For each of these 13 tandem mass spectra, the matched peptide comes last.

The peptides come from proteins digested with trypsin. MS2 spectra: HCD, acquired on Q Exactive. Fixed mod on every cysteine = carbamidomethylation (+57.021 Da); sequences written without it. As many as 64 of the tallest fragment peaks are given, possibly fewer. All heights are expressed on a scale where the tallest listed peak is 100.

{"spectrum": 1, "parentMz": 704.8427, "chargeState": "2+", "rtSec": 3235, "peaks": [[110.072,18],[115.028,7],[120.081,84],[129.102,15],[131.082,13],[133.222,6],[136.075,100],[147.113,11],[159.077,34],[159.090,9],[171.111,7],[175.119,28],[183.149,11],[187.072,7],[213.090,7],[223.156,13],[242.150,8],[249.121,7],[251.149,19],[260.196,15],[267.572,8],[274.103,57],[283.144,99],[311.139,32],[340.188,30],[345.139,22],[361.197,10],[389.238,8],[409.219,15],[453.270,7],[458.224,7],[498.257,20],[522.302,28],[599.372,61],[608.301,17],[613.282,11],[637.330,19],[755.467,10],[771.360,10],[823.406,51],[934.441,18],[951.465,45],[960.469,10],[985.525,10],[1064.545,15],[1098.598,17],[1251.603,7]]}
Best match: SADALQWDLSFR (90%)
What each peak is:
mz,ion
175.119,y1 +R
409.219,y3 +SF
522.302,y4 +L
637.330,y5 +D
823.406,y6 +W
951.465,y7 +Q
1064.545,y8 +L
159.077,b2 +SA
274.103,b3 +D
345.139,b4 +A
458.224,b5 +L
934.441,y7-NH3
131.082,a2
187.072,AD internal
242.150,LQ internal
120.081,imm F
159.090,imm W

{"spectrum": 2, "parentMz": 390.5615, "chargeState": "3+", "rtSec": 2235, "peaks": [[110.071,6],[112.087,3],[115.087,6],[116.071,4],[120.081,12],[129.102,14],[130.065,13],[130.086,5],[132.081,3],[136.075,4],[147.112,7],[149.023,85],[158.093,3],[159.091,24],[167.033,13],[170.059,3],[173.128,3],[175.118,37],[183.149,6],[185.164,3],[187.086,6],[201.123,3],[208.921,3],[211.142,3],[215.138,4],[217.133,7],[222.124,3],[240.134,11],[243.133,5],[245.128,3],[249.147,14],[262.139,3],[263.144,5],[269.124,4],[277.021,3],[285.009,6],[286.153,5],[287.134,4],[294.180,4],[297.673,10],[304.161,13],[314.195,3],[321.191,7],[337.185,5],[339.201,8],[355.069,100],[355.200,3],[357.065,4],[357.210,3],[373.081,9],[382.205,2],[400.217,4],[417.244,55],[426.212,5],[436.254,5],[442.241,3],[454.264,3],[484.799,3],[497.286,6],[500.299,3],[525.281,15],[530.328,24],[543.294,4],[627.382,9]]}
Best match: EKVWPLLER (99%)
What each peak is:
mz,ion
175.118,y1 +R
304.161,y2 +E
417.244,y3 +L
530.328,y4 +L
627.382,y5 +P
314.195,y5²⁺
357.210,b3 +EKV
543.294,b4 +W
158.093,y1-NH3
286.153,y2-H2O
287.134,y2-NH3
400.217,y3-NH3
240.134,b2-H2O
339.201,b3-H2O
525.281,b4-H2O
263.144,b4-H2O²⁺
112.087,imm R-NH3
159.091,imm W

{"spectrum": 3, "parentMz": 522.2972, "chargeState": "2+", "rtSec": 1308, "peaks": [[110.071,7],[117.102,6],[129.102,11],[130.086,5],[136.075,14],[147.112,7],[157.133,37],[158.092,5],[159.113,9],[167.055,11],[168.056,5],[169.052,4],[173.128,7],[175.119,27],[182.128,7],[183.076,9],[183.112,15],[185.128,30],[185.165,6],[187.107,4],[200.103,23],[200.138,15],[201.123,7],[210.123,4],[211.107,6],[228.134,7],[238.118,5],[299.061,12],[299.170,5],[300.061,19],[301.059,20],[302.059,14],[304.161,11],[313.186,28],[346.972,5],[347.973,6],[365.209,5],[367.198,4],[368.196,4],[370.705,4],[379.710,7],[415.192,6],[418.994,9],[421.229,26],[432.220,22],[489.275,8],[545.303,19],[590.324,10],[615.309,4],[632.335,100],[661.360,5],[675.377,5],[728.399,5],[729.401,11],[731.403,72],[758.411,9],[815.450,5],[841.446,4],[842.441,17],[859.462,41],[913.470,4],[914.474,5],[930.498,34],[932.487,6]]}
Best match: IAQVSLQER (99%)
What each peak is:
mz,ion
175.119,y1 +R
304.161,y2 +E
432.220,y3 +Q
545.303,y4 +L
632.335,y5 +S
731.403,y6 +V
859.462,y7 +Q
930.498,y8 +A
185.128,b2 +IA
313.186,b3 +Q
158.092,y1-NH3
415.192,y3-NH3
615.309,y5-NH3
841.446,y7-H2O
842.441,y7-NH3
421.229,y7-H2O²⁺
913.470,y8-NH3
157.133,a2
159.113,VS-CO internal
173.128,SL-CO internal
183.112,SL-H2O internal
187.107,VS internal
200.103,AQ internal
200.138,QV-CO internal
201.123,SL internal
228.134,QV internal
299.170,AQV internal

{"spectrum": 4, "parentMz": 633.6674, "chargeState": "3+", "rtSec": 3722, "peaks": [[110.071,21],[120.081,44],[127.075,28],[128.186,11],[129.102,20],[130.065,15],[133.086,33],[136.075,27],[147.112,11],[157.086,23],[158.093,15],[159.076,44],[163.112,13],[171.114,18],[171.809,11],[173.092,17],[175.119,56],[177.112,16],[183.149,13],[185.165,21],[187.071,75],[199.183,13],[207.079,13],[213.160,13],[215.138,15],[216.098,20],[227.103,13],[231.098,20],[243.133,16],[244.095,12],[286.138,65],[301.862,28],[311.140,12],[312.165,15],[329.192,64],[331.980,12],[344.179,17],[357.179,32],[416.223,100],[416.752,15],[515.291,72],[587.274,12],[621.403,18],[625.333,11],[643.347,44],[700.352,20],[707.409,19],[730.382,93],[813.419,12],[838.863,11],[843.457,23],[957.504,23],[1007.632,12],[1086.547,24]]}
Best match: DAVATELLENLSQVSPGR (99%)
What each peak is:
mz,ion
175.119,y1 +R
329.192,y3 +PG
416.223,y4 +S
515.291,y5 +V
643.347,y6 +Q
730.382,y7 +S
843.457,y8 +L
957.504,y9 +N
1086.547,y10 +E
187.071,b2 +DA
286.138,b3 +V
357.179,b4 +A
587.274,b6 +TE
700.352,b7 +L
813.419,b8 +L
158.093,y1-NH3
312.165,y3-NH3
625.333,y6-H2O
159.076,a2
171.114,AV internal
173.092,AT internal
215.138,EL-CO internal
216.098,SQ internal
231.098,TE internal
243.133,EL internal
344.179,TEL internal

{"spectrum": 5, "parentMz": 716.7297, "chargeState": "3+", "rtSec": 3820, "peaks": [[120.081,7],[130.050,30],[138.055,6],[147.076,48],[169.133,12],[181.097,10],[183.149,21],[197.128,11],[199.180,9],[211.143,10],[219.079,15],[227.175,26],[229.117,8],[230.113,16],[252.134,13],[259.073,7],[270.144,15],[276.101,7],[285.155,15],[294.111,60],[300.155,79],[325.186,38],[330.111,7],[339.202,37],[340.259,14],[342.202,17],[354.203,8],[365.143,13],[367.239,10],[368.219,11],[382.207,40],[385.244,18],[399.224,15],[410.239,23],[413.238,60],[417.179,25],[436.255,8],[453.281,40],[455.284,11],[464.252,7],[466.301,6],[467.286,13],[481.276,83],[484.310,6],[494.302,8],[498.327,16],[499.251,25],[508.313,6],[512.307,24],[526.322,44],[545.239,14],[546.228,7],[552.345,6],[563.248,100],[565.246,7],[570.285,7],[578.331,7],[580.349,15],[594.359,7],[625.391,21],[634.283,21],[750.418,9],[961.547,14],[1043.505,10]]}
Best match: ADLLLVPVQGVPIQAAPTAM(+15.99)Q (99%)
What each peak is:
mz,ion
147.076,y1 +Q
294.111,y2 +M(+15.99)
563.248,y5 +PTA
634.283,y6 +A
300.155,b3 +ADL
413.238,b4 +L
526.322,b5 +L
625.391,b6 +V
130.050,y1-NH3
230.113,y2-CH4SO
276.101,y2-H2O
499.251,y5-CH4SO
545.239,y5-H2O
570.285,y6-CH4SO
508.313,b5-H2O
385.244,a4
498.327,a5
252.134,APT-H2O internal
270.144,APT internal
285.155,VQG internal
325.186,PVQ internal
339.202,PIQ internal
340.259,LLL internal
342.202,DLL internal
382.207,PVQG internal
410.239,PIQA internal
417.179,PTAM(+15.99) internal
455.284,DLLL internal
481.276,PVQGV internal
578.331,PVQGVP internal

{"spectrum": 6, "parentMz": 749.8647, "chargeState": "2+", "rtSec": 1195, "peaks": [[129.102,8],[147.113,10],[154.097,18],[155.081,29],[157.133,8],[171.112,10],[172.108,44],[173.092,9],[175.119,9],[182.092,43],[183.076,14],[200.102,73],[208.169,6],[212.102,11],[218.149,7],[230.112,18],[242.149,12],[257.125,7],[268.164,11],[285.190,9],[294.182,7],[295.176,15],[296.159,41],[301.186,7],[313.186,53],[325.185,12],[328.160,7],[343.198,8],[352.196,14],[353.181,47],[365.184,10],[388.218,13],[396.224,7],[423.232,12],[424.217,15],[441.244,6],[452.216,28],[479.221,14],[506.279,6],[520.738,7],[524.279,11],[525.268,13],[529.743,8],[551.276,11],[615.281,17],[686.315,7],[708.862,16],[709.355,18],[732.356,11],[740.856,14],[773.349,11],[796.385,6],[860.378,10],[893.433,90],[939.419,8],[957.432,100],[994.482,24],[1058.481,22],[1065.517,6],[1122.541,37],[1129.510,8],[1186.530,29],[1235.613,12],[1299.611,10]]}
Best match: QAIGATPSSAYSM(+15.99)AK (99%)
What each peak is:
mz,ion
147.113,y1 +K
218.149,y2 +A
365.184,y3 +M(+15.99)
452.216,y4 +S
615.281,y5 +Y
686.315,y6 +A
773.349,y7 +S
860.378,y8 +S
957.432,y9 +P
479.221,y9²⁺
1058.481,y10 +T
529.743,y10²⁺
1129.510,y11 +A
1186.530,y12 +G
1299.611,y13 +I
200.102,b2 +QA
313.186,b3 +I
441.244,b5 +GA
129.102,y1-H2O
301.186,y3-CH4SO
388.218,y4-CH4SO
551.276,y5-CH4SO
893.433,y9-CH4SO
939.419,y9-H2O
994.482,y10-CH4SO
520.738,y10-H2O²⁺
1065.517,y11-CH4SO
1122.541,y12-CH4SO
182.092,b2-H2O
183.076,b2-NH3
295.176,b3-H2O
296.159,b3-NH3
352.196,b4-H2O
353.181,b4-NH3
423.232,b5-H2O
424.217,b5-NH3
524.279,b6-H2O
525.268,b6-NH3
709.355,b8-NH3
796.385,b9-NH3
172.108,a2
285.190,a3
740.856,p-H2O²⁺
155.081,AT-H2O internal
171.112,IG internal
173.092,AT internal
212.102,GAT-H2O internal
230.112,GAT internal
242.149,AIG internal
343.198,IGAT internal

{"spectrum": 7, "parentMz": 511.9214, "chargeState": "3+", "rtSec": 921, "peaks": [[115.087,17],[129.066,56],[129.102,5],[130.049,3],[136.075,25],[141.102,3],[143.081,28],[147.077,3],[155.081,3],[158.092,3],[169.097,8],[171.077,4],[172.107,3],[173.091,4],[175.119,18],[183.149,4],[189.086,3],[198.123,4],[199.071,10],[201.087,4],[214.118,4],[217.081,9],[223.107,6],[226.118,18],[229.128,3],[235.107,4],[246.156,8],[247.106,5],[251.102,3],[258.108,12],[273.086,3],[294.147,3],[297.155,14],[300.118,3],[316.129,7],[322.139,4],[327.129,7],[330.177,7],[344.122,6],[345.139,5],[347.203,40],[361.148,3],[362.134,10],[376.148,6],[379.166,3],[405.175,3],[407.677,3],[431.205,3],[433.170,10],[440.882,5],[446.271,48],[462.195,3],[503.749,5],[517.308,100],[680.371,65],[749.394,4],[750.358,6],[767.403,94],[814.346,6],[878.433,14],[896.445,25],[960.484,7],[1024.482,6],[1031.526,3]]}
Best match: AAAPQAPLGPNDHM(+15.99)K (90%)
What each peak is:
mz,ion
294.147,y2 +M(+15.99)K
431.205,y3 +H
379.166,y6²⁺ +PND
814.346,y7 +G
407.677,y7²⁺
1024.482,y9 +PL
440.882,y12³⁺ +PQA
143.081,b2 +AA
214.118,b3 +A
129.102,y1-H2O
960.484,y9-CH4SO
1031.526,y10-CH4SO
115.087,a2

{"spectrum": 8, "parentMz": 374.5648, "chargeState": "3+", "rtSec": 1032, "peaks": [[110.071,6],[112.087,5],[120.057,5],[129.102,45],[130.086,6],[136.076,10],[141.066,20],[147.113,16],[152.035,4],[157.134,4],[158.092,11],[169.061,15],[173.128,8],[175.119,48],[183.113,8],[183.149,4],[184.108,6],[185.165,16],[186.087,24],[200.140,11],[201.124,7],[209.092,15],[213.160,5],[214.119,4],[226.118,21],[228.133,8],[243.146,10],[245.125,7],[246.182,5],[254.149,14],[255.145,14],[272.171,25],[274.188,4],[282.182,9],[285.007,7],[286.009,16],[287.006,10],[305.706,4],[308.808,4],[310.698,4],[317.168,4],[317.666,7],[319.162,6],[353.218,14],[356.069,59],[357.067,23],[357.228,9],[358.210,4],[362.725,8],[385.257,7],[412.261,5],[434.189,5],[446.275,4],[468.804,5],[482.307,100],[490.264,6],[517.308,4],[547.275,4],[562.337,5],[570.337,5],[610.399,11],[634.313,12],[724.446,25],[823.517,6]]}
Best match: ANLVNKPLPR (99%)
What each peak is:
mz,ion
175.119,y1 +R
272.171,y2 +P
385.257,y3 +L
482.307,y4 +P
610.399,y5 +K
305.706,y5²⁺
724.446,y6 +N
362.725,y6²⁺
823.517,y7 +V
412.261,y7²⁺
468.804,y8²⁺ +L
186.087,b2 +AN
255.145,y2-NH3
517.308,y9-NH3²⁺
169.061,b2-NH3
158.092,a2
112.087,imm R-NH3

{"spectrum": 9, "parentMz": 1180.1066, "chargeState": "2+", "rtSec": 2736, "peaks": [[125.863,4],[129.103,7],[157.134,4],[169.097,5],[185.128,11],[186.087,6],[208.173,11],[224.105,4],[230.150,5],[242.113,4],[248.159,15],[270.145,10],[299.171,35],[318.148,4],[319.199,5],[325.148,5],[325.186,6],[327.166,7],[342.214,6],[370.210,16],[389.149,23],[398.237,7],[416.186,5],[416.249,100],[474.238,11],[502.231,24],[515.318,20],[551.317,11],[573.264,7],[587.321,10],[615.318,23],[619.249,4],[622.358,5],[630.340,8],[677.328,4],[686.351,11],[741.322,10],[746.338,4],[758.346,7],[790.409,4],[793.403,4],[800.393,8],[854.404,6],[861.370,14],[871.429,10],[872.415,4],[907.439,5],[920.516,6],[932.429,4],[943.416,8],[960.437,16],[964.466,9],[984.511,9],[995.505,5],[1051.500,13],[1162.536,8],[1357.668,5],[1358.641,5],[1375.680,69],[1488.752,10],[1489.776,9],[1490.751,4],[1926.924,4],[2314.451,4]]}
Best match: ALNAPSGM(+15.99)ILPVQSGNYDVPATK (99%)
What each peak is:
mz,ion
248.159,y2 +TK
319.199,y3 +A
416.249,y4 +P
515.318,y5 +V
630.340,y6 +D
793.403,y7 +Y
907.439,y8 +N
964.466,y9 +G
1051.500,y10 +S
1375.680,y13 +PVQ
1488.752,y14 +L
995.505,y19²⁺
185.128,b2 +AL
299.171,b3 +N
370.210,b4 +A
758.346,b8
871.429,b9 +I
984.511,b10 +L
129.103,y1-H2O
230.150,y2-H2O
398.237,y4-H2O
1162.536,y11-NH3
1357.668,y13-H2O
1358.641,y13-NH3
741.322,b8-NH3
854.404,b9-NH3
920.516,b10-CH4SO
1926.924,b19-NH3
157.134,a2
342.214,a4
169.097,AP internal
186.087,NA internal
242.113,PSG internal
270.145,PAT internal
318.148,GM(+15.99)I internal
325.186,PVQ internal
389.149,PSGM(+15.99) internal
502.231,PSGM(+15.99)I internal

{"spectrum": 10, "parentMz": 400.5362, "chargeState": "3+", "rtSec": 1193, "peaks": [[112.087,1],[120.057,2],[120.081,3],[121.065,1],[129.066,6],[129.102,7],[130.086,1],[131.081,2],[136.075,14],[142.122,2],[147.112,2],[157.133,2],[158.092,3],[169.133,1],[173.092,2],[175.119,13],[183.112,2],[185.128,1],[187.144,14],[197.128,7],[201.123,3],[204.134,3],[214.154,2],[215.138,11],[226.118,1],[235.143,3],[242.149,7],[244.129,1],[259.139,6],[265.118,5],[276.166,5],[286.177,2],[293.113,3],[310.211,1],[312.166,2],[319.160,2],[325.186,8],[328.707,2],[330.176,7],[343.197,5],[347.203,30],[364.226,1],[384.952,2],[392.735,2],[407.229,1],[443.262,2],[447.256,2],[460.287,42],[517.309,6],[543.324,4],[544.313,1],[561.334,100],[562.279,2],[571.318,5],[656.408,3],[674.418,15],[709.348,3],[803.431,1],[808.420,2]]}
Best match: VYEVFDKDGK (90%)
What each peak is:
mz,ion
147.112,y1 +K
204.134,y2 +G
319.160,y3 +D
447.256,y4 +K
562.279,y5 +D
709.348,y6 +F
808.420,y7 +V
129.102,y1-H2O
130.086,y1-NH3
235.143,a2
120.081,imm F
136.075,imm Y

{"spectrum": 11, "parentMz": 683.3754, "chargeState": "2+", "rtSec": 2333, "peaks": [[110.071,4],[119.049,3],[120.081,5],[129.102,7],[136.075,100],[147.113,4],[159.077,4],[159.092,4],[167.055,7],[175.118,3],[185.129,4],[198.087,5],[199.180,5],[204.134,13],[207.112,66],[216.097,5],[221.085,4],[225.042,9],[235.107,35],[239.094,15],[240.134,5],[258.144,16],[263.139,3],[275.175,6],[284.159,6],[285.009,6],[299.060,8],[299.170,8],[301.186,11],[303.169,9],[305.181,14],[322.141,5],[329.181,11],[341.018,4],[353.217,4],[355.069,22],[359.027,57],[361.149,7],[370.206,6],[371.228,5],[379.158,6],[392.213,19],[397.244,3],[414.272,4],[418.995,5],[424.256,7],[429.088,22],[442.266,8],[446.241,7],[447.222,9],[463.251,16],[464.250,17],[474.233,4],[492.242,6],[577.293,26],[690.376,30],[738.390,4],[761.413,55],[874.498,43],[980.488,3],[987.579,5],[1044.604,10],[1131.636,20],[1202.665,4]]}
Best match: YASGLLALNASTGK (99%)
What each peak is:
mz,ion
147.113,y1 +K
204.134,y2 +G
305.181,y3 +T
392.213,y4 +S
463.251,y5 +A
577.293,y6 +N
690.376,y7 +L
761.413,y8 +A
874.498,y9 +L
987.579,y10 +L
1044.604,y11 +G
1131.636,y12 +S
1202.665,y13 +A
235.107,b2 +YA
322.141,b3 +S
379.158,b4 +G
492.242,b5 +L
129.102,y1-H2O
361.149,b4-H2O
474.233,b5-H2O
207.112,a2
464.250,a5
159.077,AS internal
185.129,LA internal
198.087,ASG-H2O internal
216.097,ASG internal
240.134,SGL-H2O internal
258.144,SGL internal
299.170,ALN internal
329.181,ASGL internal
370.206,ALNA internal
371.228,SGLL internal
136.075,imm Y

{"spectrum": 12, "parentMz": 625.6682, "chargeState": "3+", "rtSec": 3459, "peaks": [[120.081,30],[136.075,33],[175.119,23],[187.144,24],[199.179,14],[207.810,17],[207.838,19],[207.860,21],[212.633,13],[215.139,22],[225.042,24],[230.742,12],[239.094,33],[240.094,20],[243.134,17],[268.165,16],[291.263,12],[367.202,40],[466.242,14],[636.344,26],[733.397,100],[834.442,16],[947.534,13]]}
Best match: ELASGELIDLTPGLYQR (90%)
What each peak is:
mz,ion
175.119,y1 +R
466.242,y3 +YQ
636.344,y5 +GL
733.397,y6 +P
367.202,y6²⁺
834.442,y7 +T
947.534,y8 +L
243.134,b2 +EL
215.139,a2
268.165,PGL internal
136.075,imm Y

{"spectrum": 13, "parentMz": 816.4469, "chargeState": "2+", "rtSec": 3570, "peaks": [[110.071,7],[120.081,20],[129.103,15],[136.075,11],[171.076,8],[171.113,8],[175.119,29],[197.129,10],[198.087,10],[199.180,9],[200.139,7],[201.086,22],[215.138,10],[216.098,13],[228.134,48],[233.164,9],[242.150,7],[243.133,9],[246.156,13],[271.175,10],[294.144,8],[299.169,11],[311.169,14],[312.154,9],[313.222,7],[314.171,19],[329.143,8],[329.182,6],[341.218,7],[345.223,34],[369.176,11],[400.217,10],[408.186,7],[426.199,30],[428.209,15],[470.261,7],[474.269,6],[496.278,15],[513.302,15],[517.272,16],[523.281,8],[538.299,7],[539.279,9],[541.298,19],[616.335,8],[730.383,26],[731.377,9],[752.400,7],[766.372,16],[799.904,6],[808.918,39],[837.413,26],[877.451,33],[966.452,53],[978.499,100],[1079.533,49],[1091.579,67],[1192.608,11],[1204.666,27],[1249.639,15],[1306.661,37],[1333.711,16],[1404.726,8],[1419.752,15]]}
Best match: AGVAELITFNVGDVAR (90%)
What each peak is:
mz,ion
175.119,y1 +R
246.156,y2 +A
345.223,y3 +V
517.272,y5 +GD
616.335,y6 +V
730.383,y7 +N
877.451,y8 +F
978.499,y9 +T
1091.579,y10 +I
1204.666,y11 +L
1333.711,y12 +E
228.134,b3 +AGV
299.169,b4 +A
428.209,b5 +E
541.298,b6 +L
523.281,b6-H2O
200.139,a3
271.175,a4
400.217,a5
513.302,a6
171.113,VA internal
197.129,IT-H2O internal
201.086,AE internal
215.138,IT internal
243.133,EL internal
314.171,AEL internal
120.081,imm F